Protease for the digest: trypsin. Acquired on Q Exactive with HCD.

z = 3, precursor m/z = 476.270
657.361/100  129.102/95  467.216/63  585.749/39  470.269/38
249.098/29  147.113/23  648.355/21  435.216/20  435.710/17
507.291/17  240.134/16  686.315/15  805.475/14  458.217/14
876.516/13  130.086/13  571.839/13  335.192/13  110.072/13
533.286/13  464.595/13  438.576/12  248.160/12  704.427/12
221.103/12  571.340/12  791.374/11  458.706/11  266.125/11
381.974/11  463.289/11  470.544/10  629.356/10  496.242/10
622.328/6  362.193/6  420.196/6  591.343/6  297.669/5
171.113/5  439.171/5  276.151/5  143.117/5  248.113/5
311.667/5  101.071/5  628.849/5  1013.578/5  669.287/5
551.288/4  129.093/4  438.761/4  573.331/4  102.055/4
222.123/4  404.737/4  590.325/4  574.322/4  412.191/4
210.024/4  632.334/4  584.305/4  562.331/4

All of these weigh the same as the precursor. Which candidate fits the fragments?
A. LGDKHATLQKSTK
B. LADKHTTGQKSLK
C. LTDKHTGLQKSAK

Selected: A, LGDKHATLQKSTK.

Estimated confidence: confident, 99%
Marked peaks: 101.07 imm Q, 110.07 imm H, 129.10 y1-H2O, 130.09 y1-NH3, 143.12 a2, 147.11 y1, 171.11 b2, 248.16 y2, 276.15 b5²⁺, 311.67 b6²⁺, 335.19 y3, 362.19 b7²⁺, 438.58 y12³⁺, 438.76 y8²⁺, 463.29 y4, 470.27 parent-H2O³⁺, 507.29 y9²⁺, 533.29 b5-H2O, 551.29 b5, 562.33 y10-H2O²⁺, 571.34 y10²⁺, 571.84 y10²⁺ iso1, 573.33 y5-H2O, 574.32 y5-NH3, 590.33 b11²⁺, 591.34 y5, 622.33 b6, 628.85 y11²⁺, 632.33 b12-NH3²⁺, 648.36 y12-H2O²⁺, 657.36 y12²⁺, 704.43 y6, 805.48 y7, 876.52 y8, 1013.58 y9